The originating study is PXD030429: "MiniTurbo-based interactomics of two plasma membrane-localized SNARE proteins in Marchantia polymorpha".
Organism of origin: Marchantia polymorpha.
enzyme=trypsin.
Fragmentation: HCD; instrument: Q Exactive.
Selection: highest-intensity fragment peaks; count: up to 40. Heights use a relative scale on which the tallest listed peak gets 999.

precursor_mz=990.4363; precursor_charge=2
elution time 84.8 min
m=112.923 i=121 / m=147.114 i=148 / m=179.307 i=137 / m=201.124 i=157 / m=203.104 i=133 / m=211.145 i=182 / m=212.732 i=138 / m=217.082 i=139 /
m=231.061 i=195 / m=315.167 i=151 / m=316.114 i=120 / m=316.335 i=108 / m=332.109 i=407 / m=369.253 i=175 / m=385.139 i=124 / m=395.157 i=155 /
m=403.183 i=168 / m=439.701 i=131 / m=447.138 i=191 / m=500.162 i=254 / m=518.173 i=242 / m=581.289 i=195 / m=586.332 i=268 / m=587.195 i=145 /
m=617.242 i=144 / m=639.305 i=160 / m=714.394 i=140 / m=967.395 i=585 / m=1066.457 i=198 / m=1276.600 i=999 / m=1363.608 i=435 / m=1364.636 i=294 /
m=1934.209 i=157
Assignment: ADSEDVSPLVC(cam)DNGSGMVK
Posterior probability: 0.90
Formula: C79H130N22O33S2
Precursor mass error: -1.6 ppm
Explained intensity: 55%
Explained peaks:
| m/z | ion |
|---|---|
| 147.114 | y1 |
| 211.145 | internal PL |
| 217.082 | internal SE |
| 332.109 | internal DSE |
| 385.139 | b4-H2O |
| 447.138 | internal DSED |
| 500.162 | b5-H2O |
| 518.173 | b5 |
| 617.242 | b6 |
| 967.395 | y9 |
| 1066.457 | y10 |
| 1276.600 | y12 |
| 1363.608 | y13 |